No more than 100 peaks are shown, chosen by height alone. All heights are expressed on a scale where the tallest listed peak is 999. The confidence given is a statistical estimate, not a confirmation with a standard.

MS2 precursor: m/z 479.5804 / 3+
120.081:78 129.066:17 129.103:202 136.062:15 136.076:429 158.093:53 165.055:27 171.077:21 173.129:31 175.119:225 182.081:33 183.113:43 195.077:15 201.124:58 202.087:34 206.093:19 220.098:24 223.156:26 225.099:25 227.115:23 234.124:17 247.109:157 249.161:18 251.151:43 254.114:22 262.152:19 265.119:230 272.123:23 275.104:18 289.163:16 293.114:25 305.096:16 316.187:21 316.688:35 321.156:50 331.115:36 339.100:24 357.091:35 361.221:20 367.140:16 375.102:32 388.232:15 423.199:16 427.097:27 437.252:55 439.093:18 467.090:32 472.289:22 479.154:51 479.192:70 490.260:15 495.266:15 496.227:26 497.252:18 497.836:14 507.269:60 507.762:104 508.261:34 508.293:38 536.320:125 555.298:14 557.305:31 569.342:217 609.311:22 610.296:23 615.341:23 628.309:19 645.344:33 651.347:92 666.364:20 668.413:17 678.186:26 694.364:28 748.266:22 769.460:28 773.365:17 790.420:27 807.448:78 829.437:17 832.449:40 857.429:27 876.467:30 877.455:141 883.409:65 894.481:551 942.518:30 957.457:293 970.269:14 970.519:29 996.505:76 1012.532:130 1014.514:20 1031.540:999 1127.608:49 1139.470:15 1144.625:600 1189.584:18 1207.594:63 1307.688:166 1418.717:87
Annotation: 175.119 (y1 +R), 437.252 (y3 +VY), 536.320 (y4 +V), 651.347 (y5 +D), 807.448 (y6 +R), 894.481 (y7 +S), 1031.540 (y8 +H), 1144.625 (y9 +L), 1307.688 (y10 +Y), 293.114 (b2 +EY), 158.093 (y1-NH3), 321.156 (y2-NH3), 790.420 (y6-NH3), 876.467 (y7-H2O), 877.455 (y7-NH3), 1014.514 (y8-NH3), 507.269 (y8-H2O^2+), 507.762 (y8-NH3^2+), 1127.608 (y9-NH3), 645.344 (y10-H2O^2+), 275.104 (b2-H2O), 883.409 (b7-H2O), 265.119 (a2), 223.156 (LH-CO internal), 225.099 (HS internal), 251.151 (LH internal), 496.227 (HSRD internal), 136.076 (immonium Y), 508.261 (y8-NH3^2+ 13C)
Suggested sequence: EYLHSRDVVYR
Estimated probability: 99%
Competing matches: none close
Error: -1.0 ppm; Share of listed intensity explained: 61%

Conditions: This one is from Homo sapiens. Keep in mind that nobody digested this sample with a protease before measuring it. Data acquired on orbitrap.